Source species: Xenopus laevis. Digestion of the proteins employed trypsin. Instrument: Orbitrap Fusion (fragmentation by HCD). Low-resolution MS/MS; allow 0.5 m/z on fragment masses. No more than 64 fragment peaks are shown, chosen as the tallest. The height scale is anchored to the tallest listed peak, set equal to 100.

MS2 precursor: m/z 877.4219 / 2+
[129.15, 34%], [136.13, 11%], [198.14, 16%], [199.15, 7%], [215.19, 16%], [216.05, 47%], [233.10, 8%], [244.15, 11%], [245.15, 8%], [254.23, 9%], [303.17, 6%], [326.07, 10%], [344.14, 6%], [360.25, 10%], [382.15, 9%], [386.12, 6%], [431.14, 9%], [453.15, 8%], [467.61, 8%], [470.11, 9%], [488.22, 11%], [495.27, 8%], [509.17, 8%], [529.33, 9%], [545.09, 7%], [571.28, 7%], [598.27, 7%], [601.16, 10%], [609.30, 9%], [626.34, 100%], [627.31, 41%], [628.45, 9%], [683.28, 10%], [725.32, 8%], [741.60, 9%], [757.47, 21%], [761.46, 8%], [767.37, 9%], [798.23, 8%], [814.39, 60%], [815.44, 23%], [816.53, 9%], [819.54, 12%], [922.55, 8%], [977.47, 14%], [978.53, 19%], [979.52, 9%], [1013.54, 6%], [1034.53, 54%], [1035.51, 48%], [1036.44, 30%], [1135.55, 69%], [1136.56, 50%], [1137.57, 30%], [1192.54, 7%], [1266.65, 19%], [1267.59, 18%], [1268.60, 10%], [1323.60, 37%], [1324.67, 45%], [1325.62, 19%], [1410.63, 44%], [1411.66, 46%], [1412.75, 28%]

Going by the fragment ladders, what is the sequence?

Taking the precursor at m/z 877.4219 with its charge of 2+, we get a neutral mass of 1752.829 Da.

y-ion ladder, read starting at the C-terminus, from H2O plus a proton (19.018):
y2 245.15: +226.13 = a gap that fits E + P, or L/I + L/I (order open)
y4 529.33: +284.18 = a gap that fits F + H, or H + M(+15.99), or K/Q + R (order open)
y5 626.34: +97.01 = P
y6 757.47: +131.13 = M
y7 814.39: +56.92 = G
y8 977.47: +163.08 = Y
y9 1034.53: +57.06 = G
y10 1135.55: +101.02 = T
y11 1266.65: +131.10 = M
y12 1323.60: +56.95 = G
y13 1410.63: +87.03 = S
What remains between the final y ion and the whole peptide (MH+)? 343.21 = a gap, not read here

Series: b; read from: N-terminus; start: a proton (1.007):
b? 129.15: +128.14 = a gap that fits K/Q, or A + G (order open)
b? 216.05: +86.90 = S
b? 344.14: +128.09 = K/Q
b? 431.14: +87.00 = S
b? 488.22: +57.08 = G

These singly charged ions give only part of the sequence: [128.14]S(K/Q)SGMTGYGMP[284.18][226.13].

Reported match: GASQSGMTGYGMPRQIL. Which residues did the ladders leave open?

128.14 = GA (calculated 128.059)
284.18 = RQ (calculated 284.160)
226.13 = IL (calculated 226.168)
The peptide's calculated mass is 1752.829 Da.

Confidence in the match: confident
Peak annotations:
- 626.34: y5
- 1135.55: y10
- 814.39: y7
- 1034.53: y9
- 1136.56: y10+i
- 216.05: b3
- 1411.66: y13+i
- 1410.63: y13
- 627.31: y5+i
- 1323.60: y12
- 129.15: b2
- 815.44: y7+i
- 757.47: y6
- 1266.65: y11
- 1267.59: y11+i
- 198.14: b3-18
- 977.47: y8
- 136.13: Imm-Y
- 488.22: b6
- 601.16: b7-18
- 326.07: b4-18
- 529.33: y4
- 609.30: y5-17
- 470.11: b6-18
- 431.14: b5
- 245.15: y2
- 344.14: b4